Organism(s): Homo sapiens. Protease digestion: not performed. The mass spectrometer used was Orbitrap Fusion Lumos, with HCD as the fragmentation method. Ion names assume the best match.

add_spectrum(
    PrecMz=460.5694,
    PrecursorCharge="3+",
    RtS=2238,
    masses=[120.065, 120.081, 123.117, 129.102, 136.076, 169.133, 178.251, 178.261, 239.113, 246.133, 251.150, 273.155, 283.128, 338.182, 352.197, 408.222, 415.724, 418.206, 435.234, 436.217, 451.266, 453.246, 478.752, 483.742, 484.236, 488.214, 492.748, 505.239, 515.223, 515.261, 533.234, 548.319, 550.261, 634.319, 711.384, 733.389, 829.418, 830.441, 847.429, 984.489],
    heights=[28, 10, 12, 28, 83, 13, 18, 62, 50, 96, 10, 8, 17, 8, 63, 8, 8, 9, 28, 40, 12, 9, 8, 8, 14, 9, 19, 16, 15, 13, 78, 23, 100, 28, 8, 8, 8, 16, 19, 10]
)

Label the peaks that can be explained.
y1 +T at 120.065, y2 +Y at 283.128, y5 +THI at 634.319, y6 +V at 733.389, y7 +P at 830.441, y7²⁺ at 415.724, b3 +KGS at 273.155, b4 +Y at 436.217, b5 +N at 550.261, b8 +PVT at 847.429, b9 +H at 984.489, b9²⁺ at 492.748, y4-H2O at 515.261, b4-H2O at 418.206, b5-NH3 at 533.234, b8-H2O at 829.418, b9-H2O²⁺ at 483.742, b9-NH3²⁺ at 484.236, a4 at 408.222, int(TH) at 239.113, int(HI) at 251.150, int(VTH) at 338.182, int(THI) at 352.197, int(PVTH) at 435.234, int(VTHI) at 451.266, int(PVTHI) at 548.319, int(PVTHIY) at 711.384, immonium Y at 136.076

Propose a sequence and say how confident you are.
KGSYNPVTHIYT
Match confidence: very high, 99%

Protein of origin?
Beta-hexosaminidase subunit alpha (HEXA, P06865), residues 224 to 235.

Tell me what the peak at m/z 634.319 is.
The signal at m/z 634.319 is annotated y5: the last 5 residues (THIYT), charge 1+.

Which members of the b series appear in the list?
b3, b4, b5, b8 and b9.